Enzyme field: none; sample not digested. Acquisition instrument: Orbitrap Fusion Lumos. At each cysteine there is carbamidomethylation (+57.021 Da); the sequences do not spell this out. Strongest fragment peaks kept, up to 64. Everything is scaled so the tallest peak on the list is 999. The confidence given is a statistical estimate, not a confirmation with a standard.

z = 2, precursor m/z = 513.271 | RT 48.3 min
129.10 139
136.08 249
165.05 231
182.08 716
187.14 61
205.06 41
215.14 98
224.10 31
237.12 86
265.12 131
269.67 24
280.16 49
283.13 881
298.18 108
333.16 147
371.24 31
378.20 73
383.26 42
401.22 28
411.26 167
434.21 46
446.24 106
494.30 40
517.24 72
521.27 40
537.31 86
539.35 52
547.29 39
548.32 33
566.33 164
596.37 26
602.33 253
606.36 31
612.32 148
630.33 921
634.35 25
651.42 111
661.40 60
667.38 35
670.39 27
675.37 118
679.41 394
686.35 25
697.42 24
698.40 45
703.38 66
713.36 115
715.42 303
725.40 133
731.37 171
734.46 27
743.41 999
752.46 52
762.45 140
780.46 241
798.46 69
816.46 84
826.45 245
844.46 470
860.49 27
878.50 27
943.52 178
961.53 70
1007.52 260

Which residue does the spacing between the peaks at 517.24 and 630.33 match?
The two peaks differ by 113.09; this matches leucine or isoleucine (L/I), residue mass 113.08.

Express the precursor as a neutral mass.
Result 1024.527 Da; calc: (m/z − 1.00728) × 2.

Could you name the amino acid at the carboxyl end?
Y, tyrosine.

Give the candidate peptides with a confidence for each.
1) M(+15.99)GKPSILTY, very high

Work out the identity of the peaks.
* 136.08 = imm Y
* 182.08 = y1
* 187.14 = internal LT-CO
* 205.06 = b2
* 215.14 = internal LT
* 265.12 = y2-H2O
* 280.16 = internal PSI-H2O
* 283.13 = y2
* 298.18 = internal PSI
* 333.16 = b3
* 378.20 = y3-H2O
* 411.26 = internal PSIL
* 517.24 = b5
* 566.33 = b6-CH4SO
* 602.33 = a6
* 612.32 = b6-H2O
* 630.33 = b6
* 675.37 = y6-H2O
* 679.41 = b7-CH4SO
* 715.42 = a7
* 725.40 = b7-H2O
* 743.41 = b7
* 780.46 = b8-CH4SO
* 816.46 = a8
* 826.45 = b8-H2O
* 844.46 = b8
* 860.49 = y8-H2O
* 878.50 = y8

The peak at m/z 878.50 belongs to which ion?
The ion y8 accounts for m/z 878.50: the last 8 residues (GKPSILTY), charge 1+.